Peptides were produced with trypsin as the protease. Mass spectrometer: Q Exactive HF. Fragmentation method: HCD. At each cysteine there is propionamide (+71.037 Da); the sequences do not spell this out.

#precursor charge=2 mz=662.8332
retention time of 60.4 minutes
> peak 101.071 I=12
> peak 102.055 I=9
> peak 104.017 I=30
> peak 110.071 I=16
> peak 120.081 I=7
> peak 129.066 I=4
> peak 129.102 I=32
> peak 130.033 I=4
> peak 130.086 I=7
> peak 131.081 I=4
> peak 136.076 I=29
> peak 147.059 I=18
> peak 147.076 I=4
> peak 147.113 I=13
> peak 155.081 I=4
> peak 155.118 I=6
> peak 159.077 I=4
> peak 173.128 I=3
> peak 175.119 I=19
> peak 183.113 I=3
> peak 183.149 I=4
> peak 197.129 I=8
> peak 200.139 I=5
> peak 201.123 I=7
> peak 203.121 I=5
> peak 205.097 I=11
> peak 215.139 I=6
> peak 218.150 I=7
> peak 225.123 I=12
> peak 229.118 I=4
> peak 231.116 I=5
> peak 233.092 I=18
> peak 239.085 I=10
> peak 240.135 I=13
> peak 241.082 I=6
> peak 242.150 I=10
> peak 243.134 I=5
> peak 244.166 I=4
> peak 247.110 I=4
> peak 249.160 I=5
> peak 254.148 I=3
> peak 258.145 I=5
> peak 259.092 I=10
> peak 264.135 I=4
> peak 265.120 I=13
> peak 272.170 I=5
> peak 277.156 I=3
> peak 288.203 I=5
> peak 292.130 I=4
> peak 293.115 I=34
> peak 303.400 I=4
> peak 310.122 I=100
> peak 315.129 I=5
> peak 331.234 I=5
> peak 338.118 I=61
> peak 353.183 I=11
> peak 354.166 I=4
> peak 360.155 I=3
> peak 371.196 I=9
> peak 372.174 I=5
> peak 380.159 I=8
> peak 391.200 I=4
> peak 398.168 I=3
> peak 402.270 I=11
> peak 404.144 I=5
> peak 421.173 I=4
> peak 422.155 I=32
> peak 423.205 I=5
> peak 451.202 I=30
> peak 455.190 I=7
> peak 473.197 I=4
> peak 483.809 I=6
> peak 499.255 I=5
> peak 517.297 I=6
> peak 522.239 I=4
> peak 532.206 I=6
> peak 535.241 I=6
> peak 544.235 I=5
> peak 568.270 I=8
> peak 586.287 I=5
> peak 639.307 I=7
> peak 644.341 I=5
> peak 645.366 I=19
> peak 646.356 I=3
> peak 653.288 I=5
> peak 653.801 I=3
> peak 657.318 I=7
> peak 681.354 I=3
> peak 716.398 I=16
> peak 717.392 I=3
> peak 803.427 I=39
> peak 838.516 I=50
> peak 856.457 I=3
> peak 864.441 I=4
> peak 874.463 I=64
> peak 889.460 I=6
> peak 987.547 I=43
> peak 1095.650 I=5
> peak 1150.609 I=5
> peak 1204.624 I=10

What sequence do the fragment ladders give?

The neutral mass of the precursor (m/z 662.8332, 2+) is 1323.652 Da.

Start at 19.018 (water plus a proton) and follow the y series from the C-terminus:
y1 147.113: +128.095 = K
y2 218.150: +71.037 = A
y3 331.234: +113.084 = L/I
y4 402.270: +71.036 = A
y5 517.297: +115.027 = D
y? 716.398: +199.101 = a gap that could be A + Q
y? 803.427: +87.029 = S
y? 874.463: +71.036 = A
y? 987.547: +113.084 = L/I
y? 1150.609: +163.062 = Y
The whole peptide (MH+) lies 174.05 above the last y ion, matching C(+71.04)

With a proton (1.007) as the starting point, the b ladder from the N-terminus reads:
b2 338.118: +337.111 = a gap that could be C(+71.04) + Y
b3 451.202: +113.084 = L/I
b4 522.239: +71.037 = A

What the steps support is CYLAS<199.101>DALAK; they leave the rest open. L = Leu or Ile.

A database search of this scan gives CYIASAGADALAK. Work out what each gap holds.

Gap 199.101 -> AGA (199.096)
The whole peptide comes to 1323.649 Da, against 1323.652 measured.

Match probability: 0.99
Peak identities:
  101.071 int(AG-CO)
  129.066 int(AG)
  129.102 y1-H2O
  130.086 y1-NH3
  131.081 int(AS-CO)
  136.076 immonium Y
  147.059 a1
  147.113 y1
  159.077 int(AS)
  200.139 y2-H2O
  201.123 y2-NH3
  218.150 y2
  249.160 int(YI-CO)
  277.156 int(YI)
  310.122 a2
  315.129 int(AGAD)
  331.234 y3
  338.118 b2
  371.196 int(ADAL)
  402.270 y4
  423.205 a3
  451.202 b3
  517.297 y5
  522.239 b4
  716.398 y8
  803.427 y9
  856.457 y10-H2O
  874.463 y10
  987.547 y11
  1150.609 y12